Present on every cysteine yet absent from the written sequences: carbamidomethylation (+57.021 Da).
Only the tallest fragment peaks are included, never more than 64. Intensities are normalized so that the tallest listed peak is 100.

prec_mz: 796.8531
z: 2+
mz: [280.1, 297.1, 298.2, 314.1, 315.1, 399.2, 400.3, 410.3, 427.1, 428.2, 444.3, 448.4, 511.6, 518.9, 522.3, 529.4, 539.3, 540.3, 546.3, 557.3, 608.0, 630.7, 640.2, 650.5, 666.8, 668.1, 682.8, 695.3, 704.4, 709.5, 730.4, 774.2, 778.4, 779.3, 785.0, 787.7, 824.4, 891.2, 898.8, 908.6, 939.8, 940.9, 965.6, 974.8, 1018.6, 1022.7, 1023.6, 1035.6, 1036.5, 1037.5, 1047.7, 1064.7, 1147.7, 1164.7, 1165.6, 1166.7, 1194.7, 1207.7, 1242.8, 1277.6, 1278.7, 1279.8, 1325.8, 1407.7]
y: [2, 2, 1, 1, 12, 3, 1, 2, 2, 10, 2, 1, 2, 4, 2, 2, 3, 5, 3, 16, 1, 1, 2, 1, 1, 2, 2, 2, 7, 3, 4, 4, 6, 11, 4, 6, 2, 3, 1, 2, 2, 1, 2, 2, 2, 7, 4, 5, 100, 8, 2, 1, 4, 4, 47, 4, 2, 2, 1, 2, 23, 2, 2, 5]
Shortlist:
- NAEIEPDDYFMSR[Label:13C(6)] | 0.99
Elemental formula: C62[13C]6H99N17O25S
Explained intensity: 69%
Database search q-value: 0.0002
Protein match: Nuclease EXOG, mitochondrial (EXOG, Q9Y2C4)
Location: 334-346
Species: Homo sapiens
Neutral mass: 1591.692 Da
Peak annotations:
b3: 315.1
y3: 399.2
b4: 428.2
y8²⁺: 518.9
b5-H2O: 539.3
b5-NH3: 540.3
y4: 546.3
b5: 557.3
y11-H2O²⁺: 695.3
y11²⁺: 704.4
y5: 709.5
y6: 824.4
y8: 1036.5
y8+i: 1037.5
y9: 1165.6
y9+i: 1166.7
y10: 1278.7
y10+i: 1279.8
y11: 1407.7

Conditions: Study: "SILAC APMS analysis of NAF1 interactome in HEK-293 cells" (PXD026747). This one is from Homo sapiens. Experimental condition: strain: Flp-In T-REx 293; material: cells; time: 3 h induction. Cleavage enzyme: trypsin. The instrument used was LTQ Orbitrap Elite. Fragment m/z values are accurate only to about 0.5.